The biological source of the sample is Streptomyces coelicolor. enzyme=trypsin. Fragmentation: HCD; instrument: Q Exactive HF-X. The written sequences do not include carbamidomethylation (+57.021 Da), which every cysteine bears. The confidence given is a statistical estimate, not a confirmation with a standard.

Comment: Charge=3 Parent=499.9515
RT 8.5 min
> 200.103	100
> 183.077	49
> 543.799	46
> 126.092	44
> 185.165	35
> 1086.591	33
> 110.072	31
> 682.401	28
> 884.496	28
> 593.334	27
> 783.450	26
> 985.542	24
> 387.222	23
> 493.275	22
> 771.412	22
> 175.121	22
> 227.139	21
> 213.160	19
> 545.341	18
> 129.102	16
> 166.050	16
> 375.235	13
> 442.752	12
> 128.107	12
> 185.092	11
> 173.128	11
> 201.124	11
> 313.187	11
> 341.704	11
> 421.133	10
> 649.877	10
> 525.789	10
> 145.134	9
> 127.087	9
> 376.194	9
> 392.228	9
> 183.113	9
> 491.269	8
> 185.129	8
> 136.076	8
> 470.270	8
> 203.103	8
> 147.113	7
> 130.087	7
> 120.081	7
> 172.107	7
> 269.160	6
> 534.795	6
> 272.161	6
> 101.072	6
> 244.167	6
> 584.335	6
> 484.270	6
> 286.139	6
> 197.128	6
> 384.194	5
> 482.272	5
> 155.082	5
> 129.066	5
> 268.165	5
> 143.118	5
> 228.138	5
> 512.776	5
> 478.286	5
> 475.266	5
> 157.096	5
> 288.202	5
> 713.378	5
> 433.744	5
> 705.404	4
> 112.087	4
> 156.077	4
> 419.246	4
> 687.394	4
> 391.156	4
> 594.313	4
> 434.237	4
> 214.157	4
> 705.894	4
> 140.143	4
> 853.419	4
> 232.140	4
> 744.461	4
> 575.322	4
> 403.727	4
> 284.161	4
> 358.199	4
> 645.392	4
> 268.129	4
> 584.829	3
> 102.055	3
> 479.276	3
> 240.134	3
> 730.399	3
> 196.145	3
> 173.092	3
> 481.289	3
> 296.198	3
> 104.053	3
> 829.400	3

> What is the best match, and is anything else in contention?
AQIVTTTTHK(ac)SLR (confidence 99%)

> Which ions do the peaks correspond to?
{"y(1)": 175.12, "y(2)": 288.20, "y(3)": 375.24, "y(4)": 545.34, "y(5)": 682.40, "y(5)²⁺": 341.70, "y(6)": 783.45, "y(6)²⁺": 392.23, "y(7)": 884.50, "y(7)²⁺": 442.75, "y(8)": 985.54, "y(8)²⁺": 493.28, "y(9)": 1086.59, "y(9)²⁺": 543.80, "y(10)²⁺": 593.33, "y(11)²⁺": 649.88, "b(2)": 200.10, "b(3)": 313.19, "y(7)-H2O²⁺": 433.74, "y(7)-NH3²⁺": 434.24, "y(8)-H2O²⁺": 484.27, "y(9)-H2O²⁺": 534.80, "b(2)-NH3": 183.08, "a(2)": 172.11, "internal VT-CO": 173.13, "internal VT-H2O": 183.11, "internal TT-H2O": 185.09, "internal IV-CO": 185.17, "internal VT": 201.12, "internal TT": 203.10, "internal IV": 213.16, "imm(Q)": 101.07, "imm(H)": 110.07, "imm(R-NH3)": 112.09, "imm(K(ac)-NH3)": 126.09, "imm(K(ac))": 143.12}

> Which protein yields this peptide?
Serine hydroxymethyltransferase (glyA, Q9KZA9), residues 266 to 278.

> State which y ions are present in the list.
y1, y2, y3, y4, y5, y6, y7, y8, y9, y10 and y11.